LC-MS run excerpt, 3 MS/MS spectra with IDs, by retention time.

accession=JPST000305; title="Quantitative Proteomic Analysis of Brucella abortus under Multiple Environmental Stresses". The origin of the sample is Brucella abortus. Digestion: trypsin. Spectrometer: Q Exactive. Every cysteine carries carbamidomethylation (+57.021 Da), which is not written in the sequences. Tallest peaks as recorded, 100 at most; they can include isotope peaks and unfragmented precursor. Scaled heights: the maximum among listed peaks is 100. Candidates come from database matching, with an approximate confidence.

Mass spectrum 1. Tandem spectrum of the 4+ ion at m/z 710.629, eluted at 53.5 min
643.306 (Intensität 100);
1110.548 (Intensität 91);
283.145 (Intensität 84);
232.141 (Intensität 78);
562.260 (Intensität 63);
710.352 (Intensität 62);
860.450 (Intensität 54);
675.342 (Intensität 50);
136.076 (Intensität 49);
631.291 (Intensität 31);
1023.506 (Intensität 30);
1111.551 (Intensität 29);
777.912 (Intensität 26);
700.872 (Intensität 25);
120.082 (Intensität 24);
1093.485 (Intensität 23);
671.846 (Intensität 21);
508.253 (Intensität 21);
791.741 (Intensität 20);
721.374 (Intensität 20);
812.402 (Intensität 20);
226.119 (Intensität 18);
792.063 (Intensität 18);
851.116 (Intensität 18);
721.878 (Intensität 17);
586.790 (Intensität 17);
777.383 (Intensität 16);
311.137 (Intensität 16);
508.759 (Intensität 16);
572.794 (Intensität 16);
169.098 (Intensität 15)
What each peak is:
| m/z | ion |
|---|---|
| 232.141 | y2 |
| 562.260 | y6 |
| 675.342 | y7 |
| 777.912 | y16 2+ |
| 671.846 | y14 2+ |
| 791.741 | y24 3+ |
| 721.374 | y15 2+ |
| 812.402 | y8 |
| 721.878 | y15 2+ isotope |
Potential peptides:
1) VGLPVSHADSAHLIVTGTGLTHLGSADGR isolated at M+1 (0.90)
Measured neutral mass: 2838.487 Da (M+1 peak)

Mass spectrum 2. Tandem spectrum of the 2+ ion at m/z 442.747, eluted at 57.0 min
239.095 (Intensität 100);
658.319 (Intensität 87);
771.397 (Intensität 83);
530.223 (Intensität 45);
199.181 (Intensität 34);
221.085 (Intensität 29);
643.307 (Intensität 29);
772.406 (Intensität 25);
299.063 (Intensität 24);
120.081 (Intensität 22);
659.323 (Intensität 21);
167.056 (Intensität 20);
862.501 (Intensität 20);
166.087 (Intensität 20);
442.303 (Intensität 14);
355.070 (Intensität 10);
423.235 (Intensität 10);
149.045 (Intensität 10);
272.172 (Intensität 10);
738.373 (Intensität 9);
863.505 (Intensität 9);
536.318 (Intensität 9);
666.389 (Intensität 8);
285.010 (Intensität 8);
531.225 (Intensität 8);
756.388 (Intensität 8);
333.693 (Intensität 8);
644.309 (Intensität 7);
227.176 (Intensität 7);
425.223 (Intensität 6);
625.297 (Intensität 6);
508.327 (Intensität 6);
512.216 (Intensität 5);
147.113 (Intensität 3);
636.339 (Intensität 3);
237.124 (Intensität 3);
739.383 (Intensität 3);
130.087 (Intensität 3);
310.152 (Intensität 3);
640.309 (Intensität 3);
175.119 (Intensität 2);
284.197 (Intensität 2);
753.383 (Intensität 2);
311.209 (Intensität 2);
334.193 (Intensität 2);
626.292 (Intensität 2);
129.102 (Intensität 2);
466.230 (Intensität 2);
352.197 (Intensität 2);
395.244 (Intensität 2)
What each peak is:
| m/z | ion |
|---|---|
| 658.319 | y6 |
| 771.397 | y7 |
| 199.181 | a2 |
| 772.406 | y7 isotope |
| 120.081 | F immonium |
| 659.323 | y6 isotope |
| 227.176 | b2 |
| 147.113 | y1 |
| 130.087 | y1-NH3 |
| 640.309 | y6-H2O |
| 284.197 | b3 |
| 129.102 | y1-H2O |
Potential peptides:
1) ILGLFGDK with a sodium ion in place of a proton (+21.982 Da) (unlocalised) (0.90)
Measured neutral mass: 883.479 Da

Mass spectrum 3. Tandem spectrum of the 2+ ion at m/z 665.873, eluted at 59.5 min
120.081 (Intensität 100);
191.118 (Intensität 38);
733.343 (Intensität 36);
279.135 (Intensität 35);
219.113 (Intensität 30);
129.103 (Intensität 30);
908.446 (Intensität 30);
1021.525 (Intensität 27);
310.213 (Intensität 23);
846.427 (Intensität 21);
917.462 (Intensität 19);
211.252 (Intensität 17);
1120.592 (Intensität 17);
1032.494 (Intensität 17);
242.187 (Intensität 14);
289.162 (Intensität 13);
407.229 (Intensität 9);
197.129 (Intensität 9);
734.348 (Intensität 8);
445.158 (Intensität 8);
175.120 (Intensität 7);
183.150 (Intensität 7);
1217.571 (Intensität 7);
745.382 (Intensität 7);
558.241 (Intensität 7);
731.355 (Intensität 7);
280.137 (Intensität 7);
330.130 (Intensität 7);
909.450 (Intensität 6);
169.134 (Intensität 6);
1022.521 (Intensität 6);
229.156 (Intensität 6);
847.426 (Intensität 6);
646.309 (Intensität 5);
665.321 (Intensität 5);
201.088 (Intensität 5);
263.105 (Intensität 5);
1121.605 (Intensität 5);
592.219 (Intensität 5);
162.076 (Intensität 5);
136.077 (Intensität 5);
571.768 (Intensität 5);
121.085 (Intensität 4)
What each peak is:
| m/z | ion |
|---|---|
| 908.446 | y7 |
| 1021.525 | y8 |
| 310.213 | b3 |
| 1120.592 | y9 |
| 289.162 | y2 |
| 175.120 | y1 |
| 183.150 | a2 |
| 745.382 | y6 |
| 909.450 | y7 isotope |
| 1022.521 | y8 isotope |
| 646.309 | y5 |
| 1121.605 | y9 isotope |
| 136.077 | Y immonium |
Potential peptides:
1) LPVIYVIEN[Deamidated]NR (0.90)
Measured neutral mass: 1329.731 Da